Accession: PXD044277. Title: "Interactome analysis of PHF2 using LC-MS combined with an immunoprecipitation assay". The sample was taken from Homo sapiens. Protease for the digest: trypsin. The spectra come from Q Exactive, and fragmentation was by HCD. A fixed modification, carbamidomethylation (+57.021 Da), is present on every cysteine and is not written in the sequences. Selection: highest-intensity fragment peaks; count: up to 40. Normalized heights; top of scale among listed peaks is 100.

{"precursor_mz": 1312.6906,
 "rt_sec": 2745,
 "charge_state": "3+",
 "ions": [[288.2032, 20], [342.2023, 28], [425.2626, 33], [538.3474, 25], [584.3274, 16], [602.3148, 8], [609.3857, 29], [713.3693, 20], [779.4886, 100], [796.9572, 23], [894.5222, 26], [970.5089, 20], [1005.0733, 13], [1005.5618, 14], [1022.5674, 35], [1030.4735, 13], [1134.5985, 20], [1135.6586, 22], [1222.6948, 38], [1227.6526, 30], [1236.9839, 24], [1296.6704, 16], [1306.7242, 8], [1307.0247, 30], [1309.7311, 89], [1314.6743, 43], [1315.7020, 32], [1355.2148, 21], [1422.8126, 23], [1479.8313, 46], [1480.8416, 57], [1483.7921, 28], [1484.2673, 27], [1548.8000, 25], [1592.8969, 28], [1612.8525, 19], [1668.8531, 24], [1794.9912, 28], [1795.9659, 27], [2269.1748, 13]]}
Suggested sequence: LDLLEEKEGSLSPASVGSDTLSDLGISSLQDGLALHIR (confident)
PTMs: none
Error: +3.2 ppm
Intensity explained: 83%
Cleavages seen: 22 of 37
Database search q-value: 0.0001
Taxon: Homo sapiens
Measured neutral mass: 3935.050 Da
Fragment matches: 288.2032 -> y2; 342.2023 -> b3; 425.2626 -> y3; 538.3474 -> y4; 584.3274 -> b5; 609.3857 -> y5; 713.3693 -> b6; 779.4886 -> y7; 796.9572 -> y15^2; 894.5222 -> y8; 970.5089 -> b8; 1005.0733 -> y19^2; 1005.5618 -> y9-17; 1022.5674 -> y9; 1134.5985 -> y22^2; 1135.6586 -> y10; 1222.6948 -> y11; 1227.6526 -> b11; 1296.6704 -> b12-18; 1307.0247 -> prec-17^3; 1309.7311 -> y12; 1314.6743 -> b12; 1355.2148 -> y27^2; 1422.8126 -> y13; 1479.8313 -> y14; 1480.8416 -> y14 isotope; 1483.7921 -> y30^2; 1592.8969 -> y15; 1668.8531 -> b16; 1794.9912 -> y17